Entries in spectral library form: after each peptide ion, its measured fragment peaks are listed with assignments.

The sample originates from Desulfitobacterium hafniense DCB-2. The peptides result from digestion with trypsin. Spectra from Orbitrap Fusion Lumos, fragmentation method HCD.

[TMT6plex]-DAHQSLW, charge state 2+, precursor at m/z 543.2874
101.072, 21% = Imm-Q | 110.072, 31% = Imm-H | 159.093, 8% = Imm-W | 171.078, 3% | 173.130, 9%
175.120, 4% | 178.254, 6% | 181.062, 3% | 188.072, 30% | 198.089, 11% = int(QS-H2O)
199.073, 6% | 205.099, 18% = y1 | 209.105, 4% = int(AH) | 216.100, 6% = int(QS) | 230.172, 25% = tag ion
263.155, 40% | 273.215, 5% | 277.153, 23% | 285.666, 45% | 301.210, 4%
311.174, 3% | 315.262, 3% | 317.205, 13% = a1 | 318.184, 5% = y2 | 327.185, 17%
329.242, 10% | 332.177, 3% = b4-H2O(2+) | 332.670, 3% = b4-NH3(2+) | 341.183, 66% = b4(2+) | 343.257, 4%
344.261, 5% | 345.200, 30% = b1 | 353.699, 3% | 361.696, 6% | 362.188, 11% = y6-H2O(2+)
367.180, 8% | 369.694, 3% | 370.702, 12% | 375.694, 63% = b5-H2O(2+) | 376.185, 7% = b5-NH3(2+)
376.279, 5% | 384.699, 45% = b5(2+) | 388.243, 18% = a2 | 402.295, 9% | 412.279, 3%
414.294, 6% | 415.298, 8% | 416.238, 65% = b2 | 418.239, 5% | 428.311, 8%
429.306, 3% | 430.290, 26% | 458.341, 3% | 486.336, 21% | 501.327, 3%
515.380, 5% | 525.303, 39% = a3 | 553.298, 100% = b3 | 570.324, 5% | 653.362, 5% = a4
681.357, 13% = b4 | 740.396, 3% = a5 | 750.379, 8% = b5-H2O | 768.389, 6% = b5
Confidence: 95%

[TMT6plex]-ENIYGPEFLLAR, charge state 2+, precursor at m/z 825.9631
110.072, 10% | 120.082, 37% = Imm-F | 136.077, 8% = Imm-Y | 155.083, 10% = int(GP) | 158.094, 16% = y1-NH3
175.120, 56% = y1 | 178.251, 38% | 178.257, 9% | 186.154, 7% | 188.161, 10%
199.109, 9% = int(PE-CO) | 200.141, 7% | 227.104, 23% = int(PE) | 229.131, 11% = y2-NH3 | 230.172, 100% = tag ion
245.097, 11% | 246.158, 11% = y2 | 261.162, 8% = int(FL) | 284.126, 21% = int(GPE) | 301.246, 12%
329.241, 21% | 331.220, 28% = a1 | 342.216, 7% = y3-NH3 | 359.216, 46% = b1 | 359.243, 7% = y3
374.174, 22% = int(PEF) | 376.279, 27% | 403.719, 7% | 442.327, 22% | 445.265, 16% = a2
472.328, 8% = y4 | 473.260, 71% = b2 | 487.259, 11% = int(PEFL) | 489.364, 16% | 516.285, 7%
555.412, 22% | 558.349, 45% = a3 | 586.344, 54% = b3 | 619.397, 27% = y5 | 668.496, 13%
721.413, 11% = a4 | 749.409, 55% = b4 | 771.786, 6% | 790.139, 7% | 806.430, 58% = b5
817.450, 10% = precursor-NH3(2+) | 845.492, 19% = y7 | 885.489, 11% = y8-NH3 | 902.516, 39% = y8 | 1004.532, 13% = a7
1032.527, 68% = b7 | 1065.580, 57% = y9 | 1151.601, 18% = a8 | 1178.664, 26% = y10 | 1179.595, 34% = b8
1275.677, 11% = y11-NH3 | 1292.702, 53% = y11 | 1421.749, 15% | 1475.765, 9% | 1478.767, 7%
1492.788, 47% | 1493.787, 53% | 1495.797, 32% | 1496.795, 35%
Confidence: 99%

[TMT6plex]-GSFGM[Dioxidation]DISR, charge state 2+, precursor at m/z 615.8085
110.072, 26% | 112.088, 5% = Imm-R-NH3 | 116.071, 10% | 120.082, 7% = Imm-F | 136.044, 5%
136.077, 5% | 158.093, 15% = y1-NH3 | 175.120, 51% = y1 | 176.161, 7% | 178.248, 4%
178.254, 25% | 183.150, 5% | 185.093, 4% | 186.154, 6% | 188.161, 6%
199.109, 5% | 201.125, 7% = int(IS) | 213.088, 7% | 227.104, 5% | 230.172, 61% = tag ion
230.180, 4% | 245.126, 14% = y2-NH3 | 262.153, 10% = y2 | 279.066, 6% = int(M[Dioxidation]D) | 287.194, 14% = b1
301.210, 4% | 303.225, 4% | 331.220, 22% | 336.089, 11% = int(GM[Dioxidation]D) | 346.232, 6% = a2
357.227, 5% = y3-H2O | 374.227, 11% = b2 | 375.238, 48% = y3 | 376.279, 13% | 384.248, 7%
388.197, 4% | 433.301, 4% | 471.317, 6% | 483.160, 7% = int(FGM[Dioxidation]D) | 493.301, 7% = a3
513.364, 10% | 521.296, 13% = b3 | 541.359, 20% | 562.344, 5% | 578.318, 27% = b4
606.801, 9% = precursor-H2O(2+) | 710.319, 8% = y6 | 723.396, 7% | 741.349, 14% = b5 | 753.440, 11%
784.392, 15% | 849.441, 4% | 856.378, 100% = b6 | 867.449, 5% | 941.467, 4% = a7
944.421, 6% = y8 | 969.460, 5% = b7 | 1001.443, 14% | 1055.459, 10% | 1058.468, 8%
1072.482, 29% | 1073.480, 35% | 1075.490, 22% | 1076.490, 30%
Confidence: 90%

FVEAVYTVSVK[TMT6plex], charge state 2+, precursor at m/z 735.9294
101.072, 5% | 102.056, 4% = Imm-E | 110.072, 26% | 120.082, 58% = Imm-F | 136.077, 17% = Imm-Y
155.083, 4% | 173.093, 7% = int(EA-CO) | 173.130, 4% = int(TV-CO) | 175.120, 6% | 178.251, 23%
178.257, 5% | 183.078, 8% = int(EA-H2O) | 201.089, 20% = int(EA) | 201.125, 6% = int(TV) | 219.151, 100% = a2
229.120, 17% = int(VE) | 230.172, 49% = tag ion | 235.146, 5% = int(VY-CO) | 237.125, 5% = int(YT-CO) | 247.110, 8% = int(YT-H2O)
247.146, 66% = b2 | 254.152, 4% | 255.136, 4% | 262.153, 9% | 263.141, 6% = int(VY)
265.120, 7% = int(YT) | 273.198, 4% | 282.147, 6% = int(VEA-H2O) | 300.158, 32% = int(VEA) | 301.246, 5%
318.184, 6% | 329.241, 9% | 346.179, 9% | 348.158, 5% | 348.195, 4% = a3
376.190, 44% = b3 | 376.279, 75% = y1 | 399.226, 5% = int(VEAV) | 400.279, 14% | 402.206, 4%
417.216, 5% | 419.232, 7% = a4 | 430.237, 4% | 447.227, 29% = b4 | 471.317, 12%
475.348, 30% = y2 | 544.371, 4% = y3-H2O | 562.381, 86% = y3 | 572.365, 6% | 600.360, 35%
643.403, 4% | 647.818, 6% | 661.450, 38% = y4 | 671.398, 30% | 744.486, 4% = y5-H2O
762.497, 53% = y5 | 784.483, 5% | 785.484, 7% | 907.550, 10% = y6-H2O | 925.562, 69% = y6
981.967, 4% | 1024.631, 16% = y7 | 1095.667, 5% = y8 | 1224.708, 5% = y9
Confidence: 99%

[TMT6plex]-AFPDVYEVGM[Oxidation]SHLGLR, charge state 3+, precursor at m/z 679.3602
102.056, 5% = Imm-E | 110.072, 9% = Imm-H | 119.050, 2% | 136.077, 60% = Imm-Y | 158.094, 2% = y1-NH3
175.121, 10% = y1 | 178.250, 3% | 178.256, 2% | 201.125, 2% | 213.089, 4% = int(PD)
225.100, 3% = int(SH) | 230.172, 10% = tag ion | 251.153, 3% = int(HL) | 265.121, 6% = int(YE-CO) | 273.215, 3% = a1
293.116, 7% = int(YE) | 298.190, 2% = y5(2+) | 301.210, 13% = b1 | 312.158, 2% = int(PDV) | 345.228, 13% = y3
359.216, 3% | 360.159, 2% = int(FPD) | 365.160, 2% | 376.280, 6% | 399.239, 2%
411.737, 5% = y8-CH4SO(2+) | 416.238, 5% | 420.285, 5% = a2 | 443.736, 3% = y8(2+) | 448.281, 34% = b2
458.313, 13% = y4 | 461.271, 2% | 473.333, 5% | 478.246, 3% | 501.328, 4%
529.323, 4% | 588.377, 3% | 595.373, 9% = y5 | 659.360, 3% | 660.362, 100% = b4
670.428, 7% | 682.406, 13% = y6 | 690.374, 3% | 731.436, 7% = a5 | 759.431, 61% = b5
765.443, 7% = y7-CH4SO | 795.441, 2% | 804.454, 2% | 805.441, 2% | 811.531, 4%
822.465, 46% = y8-CH4SO | 829.543, 4% | 886.464, 10% = y8 | 894.502, 5% = a6 | 921.534, 22% = y9-CH4SO
922.496, 13% = b6 | 985.533, 5% = y9 | 1023.545, 4% = a7 | 1032.567, 5% | 1050.578, 15% = y10-CH4SO
1051.542, 14% = b7 | 1114.576, 3% = y10 | 1202.739, 3% | 1213.643, 7% = y11-CH4SO
Confidence: 99%